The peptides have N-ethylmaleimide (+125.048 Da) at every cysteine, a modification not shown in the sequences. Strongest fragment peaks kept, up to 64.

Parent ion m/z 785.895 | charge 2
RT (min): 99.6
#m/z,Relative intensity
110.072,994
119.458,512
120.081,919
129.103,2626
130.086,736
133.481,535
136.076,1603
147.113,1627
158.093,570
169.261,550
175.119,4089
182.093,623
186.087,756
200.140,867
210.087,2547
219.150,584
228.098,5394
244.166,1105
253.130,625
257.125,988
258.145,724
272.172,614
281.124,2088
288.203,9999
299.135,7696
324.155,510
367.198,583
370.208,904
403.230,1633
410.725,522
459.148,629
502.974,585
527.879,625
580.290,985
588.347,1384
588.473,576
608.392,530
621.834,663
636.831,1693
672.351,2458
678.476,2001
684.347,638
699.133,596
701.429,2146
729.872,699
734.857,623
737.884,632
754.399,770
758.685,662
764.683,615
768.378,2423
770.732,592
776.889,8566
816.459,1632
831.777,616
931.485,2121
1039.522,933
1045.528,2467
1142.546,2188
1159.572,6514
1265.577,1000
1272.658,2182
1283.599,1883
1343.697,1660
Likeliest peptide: [+42.0106]-ANALNNDDLGKDLR
ID confidence: 85%
PTMs: acetylation on the N-terminus
Calculated monoisotopic mass: 1569.7747 Da
Matched intensity: 69%
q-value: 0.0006
Source protein: Spectrin alpha chain (alpha-Spec, P13395)
Residues: 1201-1214
Species: Drosophila melanogaster
Fragment ions:
175.119 → y1
288.203 → y2
403.230 → y3
588.347 → y5
701.429 → y6
816.459 → y7
931.485 → y8
1045.528 → y9
1159.572 → y10
580.290 → y10++
1272.658 → y11
636.831 → y11++
1343.697 → y12
672.351 → y12++
228.098 → b2
299.135 → b3
1283.599 → b12
158.093 → y1-NH3
1142.546 → y10-NH3
210.087 → b2-H2O
281.124 → b3-H2O
1265.577 → b12-H2O
776.889 → prec-H2O++
186.087 → int. NA
459.148 → int. NNDD

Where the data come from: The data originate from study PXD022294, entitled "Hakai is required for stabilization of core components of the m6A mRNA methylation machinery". The sample derives from Drosophila melanogaster. The sample: strain: S2R+; material: cells; genotype: control knockdown (lacZ dsRNA). Digestion: trypsin. For these measurements the instrument was Q Exactive Plus and fragmentation was done by HCD.